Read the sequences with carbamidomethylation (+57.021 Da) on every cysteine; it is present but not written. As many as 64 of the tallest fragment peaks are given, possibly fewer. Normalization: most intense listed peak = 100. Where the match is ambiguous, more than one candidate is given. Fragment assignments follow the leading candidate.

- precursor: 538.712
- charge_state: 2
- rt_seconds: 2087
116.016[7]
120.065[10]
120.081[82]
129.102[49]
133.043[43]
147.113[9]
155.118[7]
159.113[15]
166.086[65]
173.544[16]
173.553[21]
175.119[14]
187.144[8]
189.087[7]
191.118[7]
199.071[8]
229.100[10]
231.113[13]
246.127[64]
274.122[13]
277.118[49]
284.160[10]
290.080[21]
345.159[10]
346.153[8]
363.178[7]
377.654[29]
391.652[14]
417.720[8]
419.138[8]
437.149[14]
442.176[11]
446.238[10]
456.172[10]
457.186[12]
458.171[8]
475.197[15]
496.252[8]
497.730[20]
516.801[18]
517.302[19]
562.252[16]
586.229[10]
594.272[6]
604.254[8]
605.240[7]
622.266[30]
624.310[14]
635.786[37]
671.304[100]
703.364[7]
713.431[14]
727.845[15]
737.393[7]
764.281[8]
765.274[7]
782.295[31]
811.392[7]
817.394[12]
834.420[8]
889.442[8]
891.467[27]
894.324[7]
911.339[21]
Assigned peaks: 166.086 [y1], 346.153 [b3], 475.197 [b4], 622.266 [b5], 782.295 [b6], 391.652 [b6 2+], 911.339 [b7], 456.172 [b7 2+], 277.118 [y2-H2O], 437.149 [y3-H2O], 457.186 [b4-H2O], 458.171 [b4-NH3], 604.254 [b5-H2O], 605.240 [b5-NH3], 764.281 [b6-H2O], 765.274 [b6-NH3], 133.043 [a1], 594.272 [a5], 120.081 [imm(F)]
Candidates, best first: {"CGKEFCEF": 0.99}
Chemical formula: C46H65N11O15S2 | Monoisotopic mass: 1075.4103 Da | Intensity explained: 37% | Cleavages seen: 5 of 7 | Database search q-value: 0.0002 | Source protein: cAMP-dependent protein kinase catalytic subunit beta (Prkacb, P68181) | Protein's organism: Mus musculus

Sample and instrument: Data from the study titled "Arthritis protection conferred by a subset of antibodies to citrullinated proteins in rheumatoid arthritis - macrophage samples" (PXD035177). The specimen is from Mus musculus. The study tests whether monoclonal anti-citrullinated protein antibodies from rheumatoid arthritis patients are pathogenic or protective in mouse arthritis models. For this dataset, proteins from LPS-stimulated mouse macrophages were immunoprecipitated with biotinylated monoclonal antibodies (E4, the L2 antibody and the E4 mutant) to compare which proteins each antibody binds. Sample details: material: macrophage protein extract; treatment: LPS stimulation overnight; dose: 500 ng/ml LPS; extract: immunoprecipitation with biotinylated monoclonal antibody. The digesting enzyme was trypsin. The fragmentation method was HCD, and the measurements were made on Orbitrap Fusion Lumos.